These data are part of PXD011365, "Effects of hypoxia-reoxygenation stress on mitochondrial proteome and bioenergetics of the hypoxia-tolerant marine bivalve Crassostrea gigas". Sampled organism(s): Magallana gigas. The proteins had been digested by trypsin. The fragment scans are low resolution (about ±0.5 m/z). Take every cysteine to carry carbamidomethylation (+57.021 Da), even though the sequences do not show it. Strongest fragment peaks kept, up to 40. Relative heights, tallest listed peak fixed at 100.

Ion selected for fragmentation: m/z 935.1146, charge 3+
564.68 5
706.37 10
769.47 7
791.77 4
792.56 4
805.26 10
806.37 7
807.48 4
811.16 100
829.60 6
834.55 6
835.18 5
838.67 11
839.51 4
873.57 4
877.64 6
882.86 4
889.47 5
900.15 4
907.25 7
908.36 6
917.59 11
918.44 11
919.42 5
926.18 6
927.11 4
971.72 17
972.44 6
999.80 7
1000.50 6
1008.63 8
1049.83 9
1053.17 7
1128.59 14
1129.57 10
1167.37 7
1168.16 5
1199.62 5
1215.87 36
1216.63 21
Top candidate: SSGEDSGADTPTSLLQEPILVDTSVER [90%]
Chemical formula: C116H191N31O49
Calculated mass: 2802.3407 Da
Mass error: -6.7 ppm
Intensity explained: 17%
Bond coverage: 4 of 26
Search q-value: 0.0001
Peak labels: 706.37 -> y6, 805.26 -> y7, 838.67 -> b17²⁺, 907.25 -> b10, 1049.83 -> b21²⁺, 1128.59 -> y10, 1129.57 -> y10 13C